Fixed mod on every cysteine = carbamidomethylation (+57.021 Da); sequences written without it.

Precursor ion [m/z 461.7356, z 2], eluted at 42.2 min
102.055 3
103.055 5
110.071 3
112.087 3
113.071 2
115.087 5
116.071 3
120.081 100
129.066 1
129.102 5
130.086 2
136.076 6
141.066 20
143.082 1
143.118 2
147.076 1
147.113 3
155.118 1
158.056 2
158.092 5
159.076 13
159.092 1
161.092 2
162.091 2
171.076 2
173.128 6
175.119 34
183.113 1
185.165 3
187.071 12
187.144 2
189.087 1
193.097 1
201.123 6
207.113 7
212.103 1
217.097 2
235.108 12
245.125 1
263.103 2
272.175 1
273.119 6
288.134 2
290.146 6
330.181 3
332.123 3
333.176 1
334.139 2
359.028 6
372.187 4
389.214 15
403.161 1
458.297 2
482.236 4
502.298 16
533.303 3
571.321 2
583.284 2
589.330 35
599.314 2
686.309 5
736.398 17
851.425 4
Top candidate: ADFSLVDR, probability 0.99
Backbone bonds with an ion: 7 of 7 | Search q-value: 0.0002 | Source protein: Uncharacterized protein (Synpcc7942_0230, Q31RQ7) | Precursor neutral mass: 921.457 Da | Order taken from the database: none
Peak annotations:
immonium F: 120.081
y5: 589.330
y1: 175.119
y6: 736.398
y4: 502.298
y3: 389.214
a2: 159.076
b2: 187.071
internal FS: 235.108
internal FS-CO: 207.113
internal SL-CO: 173.128
y2-NH3: 273.119
y2: 290.146
internal SL: 201.123
y1-NH3: 158.092
y3-NH3: 372.187
y7: 851.425
immonium R-NH3: 112.087
internal DF: 263.103
b3: 334.139
internal FS-H2O: 217.097
y5-H2O: 571.321
b4-H2O: 403.161
internal SL-H2O: 183.113

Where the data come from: Species: Synechococcus elongatus PCC 7942 = FACHB-805. Sample details: strain: PCC 7942; material: isolated thylakoid membranes; genotype: wild type; medium: BG11; treatment: growth light (40 µmol photons m-2 s-1); time: 14 days. Peptides were produced with trypsin as the protease. Data were collected on Q Exactive.